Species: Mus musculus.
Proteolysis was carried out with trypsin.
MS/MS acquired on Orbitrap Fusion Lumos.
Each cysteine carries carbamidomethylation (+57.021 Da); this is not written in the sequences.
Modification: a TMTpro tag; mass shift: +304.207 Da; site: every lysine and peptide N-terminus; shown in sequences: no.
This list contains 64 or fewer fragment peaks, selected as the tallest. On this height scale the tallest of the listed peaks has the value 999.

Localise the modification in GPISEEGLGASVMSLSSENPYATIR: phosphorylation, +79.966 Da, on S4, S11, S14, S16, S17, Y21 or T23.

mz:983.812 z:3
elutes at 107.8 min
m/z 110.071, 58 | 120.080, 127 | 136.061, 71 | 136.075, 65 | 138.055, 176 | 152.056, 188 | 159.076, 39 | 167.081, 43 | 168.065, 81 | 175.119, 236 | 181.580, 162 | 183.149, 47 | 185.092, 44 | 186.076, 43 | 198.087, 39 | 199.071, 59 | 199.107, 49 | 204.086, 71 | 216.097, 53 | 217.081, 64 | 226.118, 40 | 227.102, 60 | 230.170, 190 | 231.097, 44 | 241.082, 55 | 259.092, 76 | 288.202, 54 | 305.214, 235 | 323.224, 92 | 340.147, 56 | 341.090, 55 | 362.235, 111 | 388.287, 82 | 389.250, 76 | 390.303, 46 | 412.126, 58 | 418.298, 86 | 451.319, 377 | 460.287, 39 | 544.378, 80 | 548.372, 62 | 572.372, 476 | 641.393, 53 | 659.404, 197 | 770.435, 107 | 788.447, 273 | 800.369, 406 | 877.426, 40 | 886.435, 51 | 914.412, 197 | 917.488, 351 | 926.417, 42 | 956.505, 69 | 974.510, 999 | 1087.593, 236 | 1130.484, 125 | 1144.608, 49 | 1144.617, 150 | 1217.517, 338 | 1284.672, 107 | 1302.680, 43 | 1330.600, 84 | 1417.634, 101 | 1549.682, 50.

The modification sits at Y21, so the peptide is GPISEEGLGASVMSLSSENPY(ph)ATIR. Compatible with y3 at 389.250 and y4 at 460.287: Y21. Not compatible: T23. The site that agrees with y6 at 800.369 and y7 at 914.412 is Y21 and not S17. Placement on Y21 fits y6 at 800.369, y7 at 914.412 and y9 at 1130.484; placement on S16 does not.

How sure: 99%
What each peak is: Imm-Y 136.075; AS internal 159.076; y1 175.119; GAS-H2O internal 198.087; SE-H2O internal 199.071; GAS internal 216.097; SE internal 217.081; EE-CO internal 231.097; EE-H2O internal 241.082; EE internal 259.092; y2 288.202; whole tag 305.214; PY(ph) internal 341.090; b1 362.235; y3 389.250; PY(ph)A internal 412.126; y4 460.287; a3 544.378; b3 572.372; b4-H2O 641.393; b4 659.404; b5-H2O 770.435; b5 788.447; y6 800.369; y7 914.412; b6 917.488; b7-H2O 956.505; b7 974.510; b8 1087.593; y9 1130.484; b9 1144.617; y10 1217.517; b11-H2O 1284.672; b11 1302.680; y11 1330.600; y12 1417.634